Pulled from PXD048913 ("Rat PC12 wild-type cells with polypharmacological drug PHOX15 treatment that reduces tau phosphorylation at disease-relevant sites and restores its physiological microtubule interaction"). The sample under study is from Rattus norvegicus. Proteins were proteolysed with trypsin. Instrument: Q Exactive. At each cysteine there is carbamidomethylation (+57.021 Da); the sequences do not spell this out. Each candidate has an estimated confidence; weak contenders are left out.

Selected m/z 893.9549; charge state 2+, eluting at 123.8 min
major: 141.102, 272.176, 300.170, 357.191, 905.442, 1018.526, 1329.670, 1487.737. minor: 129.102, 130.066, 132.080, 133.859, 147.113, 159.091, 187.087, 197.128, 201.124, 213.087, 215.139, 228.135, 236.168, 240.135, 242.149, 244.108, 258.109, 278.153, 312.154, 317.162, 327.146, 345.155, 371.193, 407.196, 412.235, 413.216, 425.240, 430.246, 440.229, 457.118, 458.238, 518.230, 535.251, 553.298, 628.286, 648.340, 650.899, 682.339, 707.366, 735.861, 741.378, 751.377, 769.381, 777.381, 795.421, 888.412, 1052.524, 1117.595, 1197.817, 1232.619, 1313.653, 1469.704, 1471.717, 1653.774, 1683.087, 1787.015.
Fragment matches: y1 +K 147.113, y2 +M 278.153, y3 +E 407.196, y4 +Q 535.251, y5 +I 648.340, y6 +E 777.381, y7 +Q 905.442, y8 +I 1018.526, y9 +V 1117.595, y10 +D 1232.619, y11 +P 1329.670, y13 +GT 1487.737, b2 +LW 300.170, b3 +G 357.191, b4 +T 458.238, b7 +PDV 769.381, y1-H2O 129.102, y4-NH3 518.230, y7-NH3 888.412, y13-NH3++ 735.861, b4-H2O 440.229, b7-H2O 751.377, a2 272.176, a4 430.246, internal PD 213.087, internal IQ 242.149, internal WG 244.108, internal QE 258.109, internal PDV 312.154, internal WGT-H2O 327.146, internal WGT 345.155, internal IQE 371.193, internal PDVI 425.240, internal PDVIQ 553.298, internal PDVIQE 682.339, Imm-W 159.091
Peptide candidates:
* LWGTPDVIQEIQEMK [very high]
Molecular formula: C80H127N19O25S; Share of listed intensity explained: 77%; Cleavages seen: 13 of 14; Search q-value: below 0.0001; Protein match: Solute carrier family 2, facilitated glucose transporter member 3 (Slc2a3, Q07647)